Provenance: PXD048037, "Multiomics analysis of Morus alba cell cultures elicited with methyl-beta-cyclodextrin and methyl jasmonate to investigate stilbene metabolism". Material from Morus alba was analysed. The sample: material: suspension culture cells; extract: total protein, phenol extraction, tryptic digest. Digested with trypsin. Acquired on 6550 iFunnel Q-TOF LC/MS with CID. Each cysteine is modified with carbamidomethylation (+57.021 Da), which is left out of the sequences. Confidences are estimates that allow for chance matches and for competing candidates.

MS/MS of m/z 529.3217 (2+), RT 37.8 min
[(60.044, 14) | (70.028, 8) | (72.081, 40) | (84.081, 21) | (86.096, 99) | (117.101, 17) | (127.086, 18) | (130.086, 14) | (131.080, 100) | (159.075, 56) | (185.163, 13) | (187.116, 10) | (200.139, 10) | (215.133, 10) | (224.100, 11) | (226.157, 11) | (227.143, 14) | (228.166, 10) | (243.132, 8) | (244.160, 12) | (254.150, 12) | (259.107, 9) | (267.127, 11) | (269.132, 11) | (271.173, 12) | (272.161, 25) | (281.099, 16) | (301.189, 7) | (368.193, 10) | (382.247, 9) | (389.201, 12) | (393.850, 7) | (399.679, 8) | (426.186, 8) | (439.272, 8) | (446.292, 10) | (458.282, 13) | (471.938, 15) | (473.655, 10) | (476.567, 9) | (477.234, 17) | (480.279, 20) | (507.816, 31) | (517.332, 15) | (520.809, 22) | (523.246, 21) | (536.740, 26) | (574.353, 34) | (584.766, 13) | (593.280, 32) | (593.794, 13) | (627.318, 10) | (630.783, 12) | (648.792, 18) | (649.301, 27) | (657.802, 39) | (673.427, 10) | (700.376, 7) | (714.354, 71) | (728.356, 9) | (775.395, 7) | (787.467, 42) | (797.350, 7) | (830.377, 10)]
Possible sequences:
1. VK[+43.0058]NVGASLVK | 70%
2. [+43.0058]-VKNVGASLVK | 20%
Protein match: Chaperonin CPN60-2 (L484_015157, W9SB24)
Neutral mass: 1056.629 Da
Matched peaks (top candidate):
[(60.044, 14) imm(S) | (70.028, 8) unassigned | (72.081, 40) imm(V) | (84.081, 21) imm(K-NH3) | (86.096, 99) imm(L/I) | (117.101, 17) unassigned | (127.086, 18) unassigned | (130.086, 14) y1-NH3 | (131.080, 100) unassigned | (159.075, 56) unassigned | (185.163, 13) unassigned | (187.116, 10) unassigned | (200.139, 10) unassigned | (215.133, 10) unassigned | (224.100, 11) unassigned | (226.157, 11) unassigned | (227.143, 14) unassigned | (228.166, 10) unassigned | (243.132, 8) unassigned | (244.160, 12) unassigned | (254.150, 12) b2-NH3 | (259.107, 9) unassigned | (267.127, 11) unassigned | (269.132, 11) unassigned | (271.173, 12) b2 | (272.161, 25) int ASL | (281.099, 16) unassigned | (301.189, 7) unassigned | (368.193, 10) b3-NH3 | (382.247, 9) unassigned | (389.201, 12) unassigned | (393.850, 7) unassigned | (399.679, 8) unassigned | (426.186, 8) unassigned | (439.272, 8) unassigned | (446.292, 10) y4 | (458.282, 13) unassigned | (471.938, 15) unassigned | (473.655, 10) unassigned | (476.567, 9) unassigned | (477.234, 17) unassigned | (480.279, 20) unassigned | (507.816, 31) unassigned | (517.332, 15) y5 | (520.809, 22) prec-NH3(2+) | (523.246, 21) unassigned | (536.740, 26) unassigned | (574.353, 34) y6 | (584.766, 13) unassigned | (593.280, 32) unassigned | (593.794, 13) unassigned | (627.318, 10) unassigned | (630.783, 12) unassigned | (648.792, 18) unassigned | (649.301, 27) unassigned | (657.802, 39) unassigned | (673.427, 10) y7 | (700.376, 7) unassigned | (714.354, 71) unassigned | (728.356, 9) unassigned | (775.395, 7) unassigned | (787.467, 42) y8 | (797.350, 7) unassigned | (830.377, 10) unassigned]